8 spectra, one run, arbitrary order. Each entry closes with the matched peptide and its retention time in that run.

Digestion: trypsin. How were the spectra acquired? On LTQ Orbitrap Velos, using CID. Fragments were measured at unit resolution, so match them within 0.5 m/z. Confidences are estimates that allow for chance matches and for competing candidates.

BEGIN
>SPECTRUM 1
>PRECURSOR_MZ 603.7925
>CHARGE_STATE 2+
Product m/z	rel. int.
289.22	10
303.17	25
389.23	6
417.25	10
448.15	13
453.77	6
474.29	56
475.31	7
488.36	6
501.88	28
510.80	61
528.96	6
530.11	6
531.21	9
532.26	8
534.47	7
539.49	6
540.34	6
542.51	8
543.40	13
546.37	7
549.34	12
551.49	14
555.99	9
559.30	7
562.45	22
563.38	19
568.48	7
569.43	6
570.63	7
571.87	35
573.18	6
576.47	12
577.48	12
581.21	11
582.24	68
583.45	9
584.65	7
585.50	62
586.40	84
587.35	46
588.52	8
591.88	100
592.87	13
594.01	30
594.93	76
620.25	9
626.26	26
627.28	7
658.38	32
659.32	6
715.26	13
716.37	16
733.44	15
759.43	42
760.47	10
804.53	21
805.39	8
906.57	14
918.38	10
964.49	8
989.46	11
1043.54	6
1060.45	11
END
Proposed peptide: DANM(ox)TALGQAAK 0.99
Explained peaks: 594.93 (p-H2O++) | 510.80 (y10++) | 474.29 (y5) | 587.35 (y6) | 759.43 (y8) | 658.38 (y7) | 716.37 (b7-NH3) | 733.44 (b7) | 906.57 (y9) | 448.15 (b4) | 715.26 (b7-H2O) | 549.34 (b5) | 1060.45 (b11) | 989.46 (b10) | 289.22 (y3) | 417.25 (y4) | 760.47 (y8 M+1) | 918.38 (b9) | 531.21 (b5-H2O) | 620.25 (b6) | 588.52 (y6 M+1) | 475.31 (y5 M+1) | 546.37 (y11++) | 453.77 (y9++) | 659.32 (y7 M+1) | 1043.54 (b11-NH3)
Elution time: 23.6 minutes

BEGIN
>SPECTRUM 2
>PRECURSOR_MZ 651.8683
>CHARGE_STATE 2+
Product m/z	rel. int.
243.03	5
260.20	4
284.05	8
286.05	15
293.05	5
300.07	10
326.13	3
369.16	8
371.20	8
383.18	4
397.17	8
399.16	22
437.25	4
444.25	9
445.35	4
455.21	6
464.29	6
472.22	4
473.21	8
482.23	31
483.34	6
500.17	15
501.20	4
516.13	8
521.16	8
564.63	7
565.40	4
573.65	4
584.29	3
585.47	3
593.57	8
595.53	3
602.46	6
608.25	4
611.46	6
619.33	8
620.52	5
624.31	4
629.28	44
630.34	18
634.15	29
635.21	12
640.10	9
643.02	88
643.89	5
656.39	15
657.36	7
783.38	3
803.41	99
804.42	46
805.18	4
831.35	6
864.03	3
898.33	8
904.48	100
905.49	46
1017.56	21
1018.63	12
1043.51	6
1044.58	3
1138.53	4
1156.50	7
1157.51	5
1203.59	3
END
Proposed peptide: VGELTFPDALLK 0.99
Explained peaks: 904.48 (y8) | 803.41 (y7) | 643.02 (p-H2O++) | 905.49 (y8 M+1) | 804.42 (y7 M+1) | 629.28 (b6-H2O) | 482.23 (b5-H2O) | 399.16 (b4) | 1017.56 (y9) | 630.34 (b6-H2O M+1) | 500.17 (b5) | 286.05 (b3) | 656.39 (y6) | 1018.63 (y9 M+1) | 444.25 (y4) | 619.33 (a6) | 371.20 (a4) | 657.36 (y6 M+1) | 1156.50 (b11) | 483.34 (b5-H2O M+1) | 1043.51 (b10) | 831.35 (a8) | 243.03 (y2-NH3) | 1157.51 (b11 M+1) | 1138.53 (b11-H2O) | 501.20 (b5 M+1) | 472.22 (a5) | 260.20 (y2) | 445.35 (y4 M+1) | 1203.59 (y11) | 1044.58 (b10 M+1)
Elution time: 70.4 minutes

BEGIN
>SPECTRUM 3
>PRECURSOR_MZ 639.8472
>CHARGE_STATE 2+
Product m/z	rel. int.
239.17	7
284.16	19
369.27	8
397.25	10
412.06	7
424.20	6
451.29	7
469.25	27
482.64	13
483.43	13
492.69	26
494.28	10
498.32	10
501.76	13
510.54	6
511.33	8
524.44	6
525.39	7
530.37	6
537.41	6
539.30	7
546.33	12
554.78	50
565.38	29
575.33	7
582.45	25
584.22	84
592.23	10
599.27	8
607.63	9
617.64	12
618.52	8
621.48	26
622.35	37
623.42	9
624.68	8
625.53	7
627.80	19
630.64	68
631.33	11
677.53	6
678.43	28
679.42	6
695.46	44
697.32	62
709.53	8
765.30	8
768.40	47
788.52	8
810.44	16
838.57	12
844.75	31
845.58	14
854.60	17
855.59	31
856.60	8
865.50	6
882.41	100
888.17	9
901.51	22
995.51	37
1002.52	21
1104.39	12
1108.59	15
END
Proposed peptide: AVLLNALDFM(ox)R 0.99
Explained peaks: 882.41 (y7) | 584.22 (y4) | 630.64 (p-H2O++) | 697.32 (y5) | 554.78 (y9++) | 768.40 (y6) | 695.46 (b7) | 995.51 (y8) | 565.38 (b6-NH3) | 678.43 (b7-NH3) | 469.25 (y3) | 582.45 (b6) | 284.16 (b3) | 810.44 (b8) | 1108.59 (y9) | 498.32 (y8++) | 397.25 (b4) | 494.28 (b5-NH3) | 511.33 (b5) | 369.27 (a4) | 451.29 (y3-H2O) | 865.50 (y7-NH3) | 677.53 (b7-H2O)
Elution time: 63.5 minutes

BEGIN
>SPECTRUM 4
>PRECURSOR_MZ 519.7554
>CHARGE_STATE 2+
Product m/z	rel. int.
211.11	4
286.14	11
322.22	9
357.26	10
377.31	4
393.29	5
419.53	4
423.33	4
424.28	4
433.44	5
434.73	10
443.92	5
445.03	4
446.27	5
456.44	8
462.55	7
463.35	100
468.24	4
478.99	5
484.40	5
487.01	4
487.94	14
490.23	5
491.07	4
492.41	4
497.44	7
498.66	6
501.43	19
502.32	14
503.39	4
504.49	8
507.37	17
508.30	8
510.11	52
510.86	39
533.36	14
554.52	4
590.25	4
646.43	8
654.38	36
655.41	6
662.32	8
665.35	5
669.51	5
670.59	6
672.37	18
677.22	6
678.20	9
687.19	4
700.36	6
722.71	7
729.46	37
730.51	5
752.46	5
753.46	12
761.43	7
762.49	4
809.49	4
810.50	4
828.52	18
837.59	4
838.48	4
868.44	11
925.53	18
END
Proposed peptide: LGDVM(ox)NAFR 0.99
Explained peaks: 463.35 (y8++) | 654.38 (y5) | 925.53 (y8) | 507.37 (y4) | 753.46 (y6) | 286.14 (b3) | 868.44 (y7) | 434.73 (y7++) | 357.26 (a4) | 322.22 (y2) | 646.43 (b6) | 700.36 (b7-NH3) | 655.41 (y5 M+1) | 393.29 (y3) | 377.31 (y6++)
Elution time: 38.6 minutes

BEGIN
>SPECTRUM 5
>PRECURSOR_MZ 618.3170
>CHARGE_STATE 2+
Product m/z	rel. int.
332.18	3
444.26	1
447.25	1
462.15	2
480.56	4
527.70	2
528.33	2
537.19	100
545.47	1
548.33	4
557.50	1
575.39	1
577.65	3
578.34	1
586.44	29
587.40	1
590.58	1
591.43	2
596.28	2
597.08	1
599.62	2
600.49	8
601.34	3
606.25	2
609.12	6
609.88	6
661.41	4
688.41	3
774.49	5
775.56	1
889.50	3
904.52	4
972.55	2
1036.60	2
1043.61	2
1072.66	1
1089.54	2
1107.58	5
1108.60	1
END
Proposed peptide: KAM(ox)DLITDNAK 0.99
Explained peaks: 774.49 (y7) | 1107.58 (y10) | 548.33 (y5) | 904.52 (b8) | 661.41 (y6) | 688.41 (b6) | 889.50 (y8) | 332.18 (y3) | 462.15 (b4) | 447.25 (y4) | 775.56 (y7 M+1) | 1108.60 (y10 M+1) | 444.26 (b4-H2O)
Elution time: 22.5 minutes

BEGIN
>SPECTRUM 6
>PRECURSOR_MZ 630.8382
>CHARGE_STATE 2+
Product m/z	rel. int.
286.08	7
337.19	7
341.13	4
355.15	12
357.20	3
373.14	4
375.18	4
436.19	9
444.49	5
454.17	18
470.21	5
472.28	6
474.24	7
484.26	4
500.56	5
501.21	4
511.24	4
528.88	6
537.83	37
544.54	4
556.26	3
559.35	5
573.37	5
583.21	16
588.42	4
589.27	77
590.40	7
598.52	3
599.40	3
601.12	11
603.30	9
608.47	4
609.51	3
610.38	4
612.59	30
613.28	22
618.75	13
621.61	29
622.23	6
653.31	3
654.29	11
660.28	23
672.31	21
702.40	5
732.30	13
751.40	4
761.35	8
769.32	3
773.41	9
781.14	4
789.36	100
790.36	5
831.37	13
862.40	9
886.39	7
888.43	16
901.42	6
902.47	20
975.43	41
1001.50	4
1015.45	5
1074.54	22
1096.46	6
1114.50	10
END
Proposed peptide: SVVSVGEEVEVK 0.99
Explained peaks: 789.36 (y7) | 975.43 (y9) | 537.83 (y10++) | 621.61 (p-H2O++) | 1074.54 (y10) | 454.17 (b5-H2O) | 888.43 (y8) | 732.30 (y6) | 355.15 (b4-H2O) | 1114.50 (b11) | 603.30 (y5) | 886.39 (b9) | 474.24 (y4) | 286.08 (b3) | 1096.46 (b11-H2O) | 472.28 (b5) | 790.36 (y7 M+1) | 1015.45 (b10) | 375.18 (y3) | 511.24 (b6-H2O) | 373.14 (b4) | 357.20 (y3-H2O) | 769.32 (b8-H2O)
Elution time: 39.7 minutes

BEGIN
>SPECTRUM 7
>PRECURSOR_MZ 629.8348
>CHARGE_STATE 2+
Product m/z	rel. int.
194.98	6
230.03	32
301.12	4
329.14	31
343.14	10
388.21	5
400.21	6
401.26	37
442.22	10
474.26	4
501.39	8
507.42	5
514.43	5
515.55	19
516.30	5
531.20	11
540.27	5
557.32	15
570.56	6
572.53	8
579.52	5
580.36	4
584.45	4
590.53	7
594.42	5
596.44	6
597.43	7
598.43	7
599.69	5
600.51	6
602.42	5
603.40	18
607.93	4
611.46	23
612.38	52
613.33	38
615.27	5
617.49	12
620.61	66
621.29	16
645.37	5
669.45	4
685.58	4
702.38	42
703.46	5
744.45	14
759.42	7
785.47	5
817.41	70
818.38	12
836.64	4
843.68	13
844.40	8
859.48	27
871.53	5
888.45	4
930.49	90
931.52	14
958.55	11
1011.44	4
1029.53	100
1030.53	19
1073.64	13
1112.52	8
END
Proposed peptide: TQVLDGNGDVIK 0.99
Explained peaks: 1029.53 (y10) | 930.49 (y9) | 817.41 (y8) | 620.61 (p-H2O++) | 702.38 (y7) | 230.03 (b2) | 329.14 (b3) | 515.55 (y10++) | 1030.53 (y10 M+1) | 557.32 (b5) | 931.52 (y9 M+1) | 818.38 (y8 M+1) | 531.20 (y5) | 442.22 (b4) | 1112.52 (b11) | 645.37 (y6) | 785.47 (b8) | 540.27 (b5-NH3) | 703.46 (y7 M+1) | 1011.44 (y10-H2O) | 301.12 (a3) | 474.26 (y4)
Elution time: 36.4 minutes

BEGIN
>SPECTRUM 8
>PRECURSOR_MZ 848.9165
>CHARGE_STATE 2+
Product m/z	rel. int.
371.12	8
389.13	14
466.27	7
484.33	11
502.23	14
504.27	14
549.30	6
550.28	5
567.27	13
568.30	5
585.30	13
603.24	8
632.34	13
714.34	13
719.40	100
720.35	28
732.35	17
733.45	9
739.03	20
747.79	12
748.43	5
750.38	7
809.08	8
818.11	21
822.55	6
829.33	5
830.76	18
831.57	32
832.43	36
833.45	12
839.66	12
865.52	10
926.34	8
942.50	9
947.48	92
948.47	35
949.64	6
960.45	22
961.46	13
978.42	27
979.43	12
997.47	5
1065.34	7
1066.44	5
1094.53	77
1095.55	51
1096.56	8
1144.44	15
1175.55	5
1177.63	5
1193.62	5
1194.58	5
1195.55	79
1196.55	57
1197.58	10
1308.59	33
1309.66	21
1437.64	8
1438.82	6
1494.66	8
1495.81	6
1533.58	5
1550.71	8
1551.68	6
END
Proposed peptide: TTGELTFDISQDEIK 0.99
Explained peaks: 719.40 (y6) | 947.48 (y8) | 1195.55 (y10) | 1094.53 (y9) | 1196.55 (y10 M+1) | 1095.55 (y9 M+1) | 832.43 (y7) | 948.47 (y8 M+1) | 1308.59 (y11 or b12) | 720.35 (y6 M+1) | 978.42 (b9) | 960.45 (b9-H2O) | 739.03 (y13-H2O++) | 732.35 (b7-H2O) | 504.27 (y4) | 389.13 (b4 or y3) | 502.23 (b5) | 585.30 (b6-H2O) | 632.34 (y5) | 961.46 (b9-H2O M+1) | 979.43 (b9 M+1) | 747.79 (y13++) | 833.45 (y7 M+1) | 484.33 (b5-H2O) | 865.52 (b8) | 733.45 (b7-H2O M+1) | 1494.66 (y13) | 1550.71 (b14) | 603.24 (b6) | 371.12 (b4-H2O) | 750.38 (b7) | 1551.68 (b14 M+1) | 1495.81 (y13 M+1) | 1177.63 (y10-H2O) | 1175.55 (b11-H2O) | 1193.62 (b11) | 1533.58 (b14-NH3)
Elution time: 61.7 minutes